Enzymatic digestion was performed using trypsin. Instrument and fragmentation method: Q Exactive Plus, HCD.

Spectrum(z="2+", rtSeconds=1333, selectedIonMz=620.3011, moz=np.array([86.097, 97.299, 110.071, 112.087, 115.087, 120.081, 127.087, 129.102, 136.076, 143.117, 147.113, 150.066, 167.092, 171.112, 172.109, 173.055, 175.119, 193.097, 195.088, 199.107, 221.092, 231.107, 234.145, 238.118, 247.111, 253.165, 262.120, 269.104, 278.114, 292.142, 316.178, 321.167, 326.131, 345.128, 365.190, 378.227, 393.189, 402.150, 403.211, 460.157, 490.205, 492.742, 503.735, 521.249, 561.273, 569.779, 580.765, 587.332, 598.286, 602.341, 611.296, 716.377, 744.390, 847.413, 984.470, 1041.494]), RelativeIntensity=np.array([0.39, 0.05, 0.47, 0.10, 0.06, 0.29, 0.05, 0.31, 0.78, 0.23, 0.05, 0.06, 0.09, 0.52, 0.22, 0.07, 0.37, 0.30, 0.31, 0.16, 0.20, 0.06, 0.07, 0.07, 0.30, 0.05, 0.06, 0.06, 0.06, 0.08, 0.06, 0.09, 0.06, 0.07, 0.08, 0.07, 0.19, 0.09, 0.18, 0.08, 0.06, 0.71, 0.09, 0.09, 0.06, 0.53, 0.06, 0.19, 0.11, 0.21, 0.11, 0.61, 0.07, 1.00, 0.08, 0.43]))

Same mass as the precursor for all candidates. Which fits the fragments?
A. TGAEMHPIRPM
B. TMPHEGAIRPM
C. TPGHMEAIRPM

C = TPGHMEAIRPM.

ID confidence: near certain
Peak identities: {"L/I immonium": 86.097, "H immonium": 110.071, "R-NH3 immonium": 112.087, "int(GH-CO)": 167.092, "a2": 171.112, "int(GH)": 195.088, "b2": 199.107, "b3-H2O": 238.118, "y2": 247.111, "int(HM)": 269.104, "int(PGH)": 292.142, "a4": 365.190, "b4": 393.189, "y3": 403.211, "y8^2": 492.742, "y9^2": 521.249, "y10^2": 569.779, "y5": 587.332, "prec-H2O^2": 611.296, "y6": 716.377, "y7": 847.413, "y8": 984.470, "y9": 1041.494}